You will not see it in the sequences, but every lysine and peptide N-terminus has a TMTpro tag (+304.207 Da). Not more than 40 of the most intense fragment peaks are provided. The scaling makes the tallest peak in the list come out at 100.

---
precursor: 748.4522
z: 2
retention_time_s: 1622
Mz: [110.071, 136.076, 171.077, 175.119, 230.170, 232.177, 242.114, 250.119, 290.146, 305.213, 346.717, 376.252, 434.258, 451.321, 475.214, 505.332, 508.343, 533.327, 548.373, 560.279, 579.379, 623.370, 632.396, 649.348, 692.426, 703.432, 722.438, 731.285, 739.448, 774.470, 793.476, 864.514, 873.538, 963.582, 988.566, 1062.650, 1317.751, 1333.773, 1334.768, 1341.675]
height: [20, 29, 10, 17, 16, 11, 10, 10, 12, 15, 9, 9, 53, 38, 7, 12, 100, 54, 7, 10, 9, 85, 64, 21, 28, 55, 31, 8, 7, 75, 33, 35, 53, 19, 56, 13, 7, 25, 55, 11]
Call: EVVAAVN[+0.9840]GK
Reliability: 99%
Elemental formula: C54[13C]14H116N12[15N]4O20 | Precursor mass error: -0.3 ppm | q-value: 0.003 | Organism: Mus musculus | Order not shown by the fragments: none
Identified fragments: intact tag = 305.21, b1 = 434.26, y1 = 451.32, a2 = 505.33, y2 = 508.34, b2 = 533.33, y3 = 623.37, b3 = 632.40, b4 = 703.43, y4 = 722.44, p-H2O(2+) = 739.45, b5 = 774.47, y5 = 793.48, y6 = 864.51, b6 = 873.54, y7 = 963.58, b7 = 988.57, y8 = 1062.65

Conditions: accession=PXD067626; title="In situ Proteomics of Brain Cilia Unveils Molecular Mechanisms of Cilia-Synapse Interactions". The sample derives from Mus musculus. Experimental condition: extract: streptavidin-enriched biotinylated proteins; fraction: fraction 3. Proteolysis was carried out with trypsin. Fragmentation was done with HCD.